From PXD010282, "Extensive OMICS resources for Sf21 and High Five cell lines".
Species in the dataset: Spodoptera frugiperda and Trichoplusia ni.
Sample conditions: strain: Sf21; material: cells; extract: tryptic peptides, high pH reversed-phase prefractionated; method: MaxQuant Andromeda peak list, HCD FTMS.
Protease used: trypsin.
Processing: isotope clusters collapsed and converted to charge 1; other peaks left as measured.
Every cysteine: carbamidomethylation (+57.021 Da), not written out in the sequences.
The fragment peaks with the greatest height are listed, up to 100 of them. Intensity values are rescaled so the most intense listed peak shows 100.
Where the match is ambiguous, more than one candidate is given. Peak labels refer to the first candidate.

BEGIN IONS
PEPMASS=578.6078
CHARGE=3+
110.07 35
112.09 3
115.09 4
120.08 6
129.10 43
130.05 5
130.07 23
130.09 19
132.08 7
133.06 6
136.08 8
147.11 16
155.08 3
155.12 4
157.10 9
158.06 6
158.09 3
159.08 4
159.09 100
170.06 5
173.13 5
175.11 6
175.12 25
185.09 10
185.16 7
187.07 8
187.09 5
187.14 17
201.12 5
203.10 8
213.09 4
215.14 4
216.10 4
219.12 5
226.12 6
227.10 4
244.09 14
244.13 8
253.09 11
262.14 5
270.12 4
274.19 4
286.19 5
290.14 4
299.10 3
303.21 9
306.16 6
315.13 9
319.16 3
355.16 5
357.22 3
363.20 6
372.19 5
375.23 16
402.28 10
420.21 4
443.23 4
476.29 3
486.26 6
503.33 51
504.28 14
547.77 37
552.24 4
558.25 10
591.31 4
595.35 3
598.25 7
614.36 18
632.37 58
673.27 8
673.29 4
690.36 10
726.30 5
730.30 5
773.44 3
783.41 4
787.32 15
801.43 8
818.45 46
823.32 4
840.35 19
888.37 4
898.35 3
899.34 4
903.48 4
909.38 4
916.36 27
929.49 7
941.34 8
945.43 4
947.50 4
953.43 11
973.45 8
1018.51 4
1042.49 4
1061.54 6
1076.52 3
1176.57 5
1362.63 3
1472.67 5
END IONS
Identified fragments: 159.09 is imm(W), 632.37 is y(5), 503.33 is y(4), 818.45 is y(6), 129.10 is y(1)-H2O, 916.36 is b(9), 130.09 is y(1)-NH3, 614.36 is y(5)-H2O, 147.11 is y(1), 787.32 is b(8), 244.09 is DQ internal, 402.28 is y(3), 558.25 is b(5), 303.21 is y(2), 315.13 is DQA internal, 801.43 is y(6)-NH3, 673.27 is b(6), 244.13 is b(2), 187.07 is AD internal, 929.49 is y(7)-H2O, 226.12 is b(2)-H2O, 1061.54 is y(9), 201.12 is TV internal, 1472.67 is y(13)-H2O, 173.13 is TV-CO internal, 730.30 is b(7), 355.16 is b(3)-NH3, 372.19 is b(3), 286.19 is y(2)-NH3, 1176.57 is y(10), 888.37 is a(9), 443.23 is b(4), 899.34 is b(9)-NH3, 159.08 is AD-CO internal, 227.10 is b(2)-NH3, 947.50 is y(7), 216.10 is DQ-CO internal, 112.09 is imm(R-NH3), 898.35 is b(9)-H2O, 357.22 is TVR internal, 1362.63 is y(12)
Proposed peptide: KDQADDGGEWETVRK
Assignment confidence: 99%
Alternatives: nothing close
Mods: none
Chemical formula: C72H112N22O28
Theoretical neutral mass: 1732.8016 Da
Explained intensity: 56%
Bond coverage: 13 of 14
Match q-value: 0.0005
Measured neutral mass: 1732.802 Da